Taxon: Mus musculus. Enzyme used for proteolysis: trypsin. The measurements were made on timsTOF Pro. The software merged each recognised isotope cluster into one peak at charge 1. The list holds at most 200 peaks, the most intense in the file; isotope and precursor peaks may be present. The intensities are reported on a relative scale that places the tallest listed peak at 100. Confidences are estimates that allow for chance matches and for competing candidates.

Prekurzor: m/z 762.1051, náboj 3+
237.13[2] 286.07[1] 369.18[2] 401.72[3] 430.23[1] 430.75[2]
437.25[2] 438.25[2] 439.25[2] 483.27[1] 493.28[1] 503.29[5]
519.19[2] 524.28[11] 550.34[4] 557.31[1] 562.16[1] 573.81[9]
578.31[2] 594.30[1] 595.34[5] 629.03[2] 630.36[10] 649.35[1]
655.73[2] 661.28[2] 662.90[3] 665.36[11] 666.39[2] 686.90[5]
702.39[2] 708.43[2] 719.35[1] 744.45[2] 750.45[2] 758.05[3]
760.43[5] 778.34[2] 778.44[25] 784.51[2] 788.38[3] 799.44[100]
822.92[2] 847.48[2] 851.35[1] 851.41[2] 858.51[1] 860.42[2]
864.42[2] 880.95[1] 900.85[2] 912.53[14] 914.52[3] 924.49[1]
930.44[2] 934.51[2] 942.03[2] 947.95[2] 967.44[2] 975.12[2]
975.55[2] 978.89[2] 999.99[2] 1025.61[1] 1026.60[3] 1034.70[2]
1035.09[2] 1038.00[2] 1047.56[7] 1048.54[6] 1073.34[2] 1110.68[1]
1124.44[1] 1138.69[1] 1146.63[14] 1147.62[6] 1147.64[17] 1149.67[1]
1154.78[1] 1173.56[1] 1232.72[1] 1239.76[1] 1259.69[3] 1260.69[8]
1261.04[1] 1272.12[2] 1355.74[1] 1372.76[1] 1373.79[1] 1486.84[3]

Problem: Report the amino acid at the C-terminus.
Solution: It is arginine (R).

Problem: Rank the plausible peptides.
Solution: {"HVSILDLPGDVLIIPQATLGGR": "secure, 99%"}

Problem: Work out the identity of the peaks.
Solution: {"369.18": "PGDV internal", "437.25": "b4", "439.25": "LDLP internal", "503.29": "y5", "524.28": "b10²⁺", "550.34": "b5", "557.31": "y6-NH3", "573.81": "b11²⁺", "595.34": "PGDVLI internal", "630.36": "b12²⁺", "665.36": "b6", "686.90": "b13²⁺", "702.39": "y7", "750.45": "a7", "760.43": "b7-H2O", "778.44": "b7", "799.44": "y8", "847.48": "b16-NH3²⁺", "912.53": "y9", "914.52": "b9-H2O", "942.03": "b18²⁺", "1025.61": "y10", "1047.56": "b10", "1138.69": "y11", "1146.63": "b11", "1147.64": "b11 M+1", "1259.69": "b12", "1372.76": "b13"}

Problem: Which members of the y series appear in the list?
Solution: y5, y7, y8, y9, y10 and y11.